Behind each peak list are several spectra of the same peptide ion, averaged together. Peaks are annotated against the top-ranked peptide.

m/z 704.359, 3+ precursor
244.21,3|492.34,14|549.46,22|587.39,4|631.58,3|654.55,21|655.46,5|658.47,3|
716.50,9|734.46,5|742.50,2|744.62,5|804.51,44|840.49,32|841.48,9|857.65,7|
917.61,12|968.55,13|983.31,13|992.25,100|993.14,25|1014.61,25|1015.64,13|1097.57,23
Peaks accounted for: y4 = 492.34, y7 = 804.51, y8 = 917.61, y9 = 1014.61, y15^2 = 857.65, y18^2 = 992.25, b9 = 968.55, b10 = 1097.57, b10^2 = 549.46, b12^2 = 654.55, y2-H2O = 244.21, y5-H2O = 587.39, y6-NH3 = 716.50, b18^2 or y18-H2O^2 = 983.31, y9 isotope = 1015.64
Interpretation: KPGDRVEADEPIAQIETDK (90%)
Modified residues: none; Formula: C89H147N25O34; Calculated monoisotopic mass: 2110.0542 Da; Intensity explained: 78%; Bond coverage: 7 of 18; Order not fixed by the main ion series: P2-D4, R5-D9, A13-I15, E16-K19

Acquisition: Source species: Zea mays. Peptide fragmentation: HCD. Expect fragment mass errors of up to 0.5 m/z.